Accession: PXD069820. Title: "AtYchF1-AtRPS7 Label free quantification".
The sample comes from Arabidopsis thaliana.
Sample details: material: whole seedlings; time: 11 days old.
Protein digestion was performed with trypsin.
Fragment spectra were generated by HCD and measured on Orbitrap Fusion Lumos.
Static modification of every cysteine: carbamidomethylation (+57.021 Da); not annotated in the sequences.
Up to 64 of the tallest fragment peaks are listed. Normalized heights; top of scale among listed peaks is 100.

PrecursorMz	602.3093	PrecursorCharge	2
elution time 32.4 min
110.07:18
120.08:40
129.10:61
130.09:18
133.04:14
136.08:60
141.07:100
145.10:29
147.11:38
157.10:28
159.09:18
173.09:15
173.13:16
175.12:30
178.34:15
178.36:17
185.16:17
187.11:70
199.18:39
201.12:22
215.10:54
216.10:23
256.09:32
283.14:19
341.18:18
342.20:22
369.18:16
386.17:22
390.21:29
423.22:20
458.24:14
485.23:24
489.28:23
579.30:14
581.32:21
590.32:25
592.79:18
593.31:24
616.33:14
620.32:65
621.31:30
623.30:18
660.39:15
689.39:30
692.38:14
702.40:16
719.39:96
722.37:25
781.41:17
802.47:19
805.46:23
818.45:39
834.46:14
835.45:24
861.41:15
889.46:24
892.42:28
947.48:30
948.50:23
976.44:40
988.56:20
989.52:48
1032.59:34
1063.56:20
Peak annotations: y1 +R (175.12); y4 +TGG (390.21); y5 +V (489.28); y6 +M (620.32); y7 +V (719.39); y8 +V (818.45); y10 +GN (989.52); b2 +DV (215.10); b4 +GN (386.17); b5 +V (485.23); y9-NH3 2+ (458.24); a2 (187.11); parent-H2O 2+ (593.31); internal-TGG (216.10)
Interpretation: DVGNVVMVTGGR (prob. 99%)
Molecular formula: C49H86N16O17S
Explained intensity: 31%
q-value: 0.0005
Precursor neutral mass: 1202.604 Da
Peptide ends: one end was not made by the enzyme
Residues whose order the peaks leave open: D1-V2, G3-N4, T9-G11